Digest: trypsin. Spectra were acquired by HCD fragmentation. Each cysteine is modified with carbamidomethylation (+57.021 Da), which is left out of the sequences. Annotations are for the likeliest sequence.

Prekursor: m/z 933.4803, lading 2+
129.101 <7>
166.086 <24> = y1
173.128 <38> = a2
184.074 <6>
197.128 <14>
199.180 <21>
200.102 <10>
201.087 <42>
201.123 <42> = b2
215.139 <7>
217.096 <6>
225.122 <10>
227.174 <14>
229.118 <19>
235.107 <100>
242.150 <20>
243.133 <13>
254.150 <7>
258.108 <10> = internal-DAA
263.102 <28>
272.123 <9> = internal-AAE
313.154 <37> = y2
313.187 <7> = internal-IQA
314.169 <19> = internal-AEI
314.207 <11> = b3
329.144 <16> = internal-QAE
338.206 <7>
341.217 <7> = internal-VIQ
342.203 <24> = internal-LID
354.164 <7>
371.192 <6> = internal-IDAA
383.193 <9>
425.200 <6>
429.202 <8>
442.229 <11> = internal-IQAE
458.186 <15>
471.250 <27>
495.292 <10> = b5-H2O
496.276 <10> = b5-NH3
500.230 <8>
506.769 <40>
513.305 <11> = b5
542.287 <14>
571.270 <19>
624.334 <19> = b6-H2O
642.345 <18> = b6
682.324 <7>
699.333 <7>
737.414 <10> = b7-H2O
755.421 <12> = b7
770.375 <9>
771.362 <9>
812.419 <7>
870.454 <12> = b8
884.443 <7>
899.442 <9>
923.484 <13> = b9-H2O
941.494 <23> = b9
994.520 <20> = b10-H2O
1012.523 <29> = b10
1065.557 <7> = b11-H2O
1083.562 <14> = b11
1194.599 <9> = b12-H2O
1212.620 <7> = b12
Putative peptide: TVIQAEIDAAAELIDFF - confident
Mods: none; Elemental formula: C86H132N18O28; Calculated monoisotopic mass: 1864.9458 Da; Precursor error: +0.1 ppm; Share of listed intensity explained: 47%; Precursor neutral mass: 1864.946 Da; Specificity: one end was not made by the enzyme; Stretches of unproven order: T1-V2, Q4-A5, L13-D15